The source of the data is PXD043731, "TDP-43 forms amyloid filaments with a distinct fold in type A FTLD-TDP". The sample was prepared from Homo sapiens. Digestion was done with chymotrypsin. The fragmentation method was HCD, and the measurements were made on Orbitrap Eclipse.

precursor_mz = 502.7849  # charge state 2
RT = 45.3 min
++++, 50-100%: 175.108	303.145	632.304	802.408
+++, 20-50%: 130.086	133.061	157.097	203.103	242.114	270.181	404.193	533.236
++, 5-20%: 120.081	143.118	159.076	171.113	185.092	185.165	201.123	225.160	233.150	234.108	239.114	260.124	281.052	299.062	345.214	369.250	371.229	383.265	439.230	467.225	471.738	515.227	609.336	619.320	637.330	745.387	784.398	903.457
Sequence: IGVIVTTSTN (0.90)
PTMs: none
Elemental formula: C43H77N11O16
Error: +0.3 ppm
Cleavages seen: 5 of 9
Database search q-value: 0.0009
Organism: Homo sapiens
Residues the ladder does not order: I1-G2, V5-S8
Matched peaks: y1 at 133.061, a2 at 143.118, b2 at 171.113, y2 at 234.108, b3 at 270.181, b4 at 383.265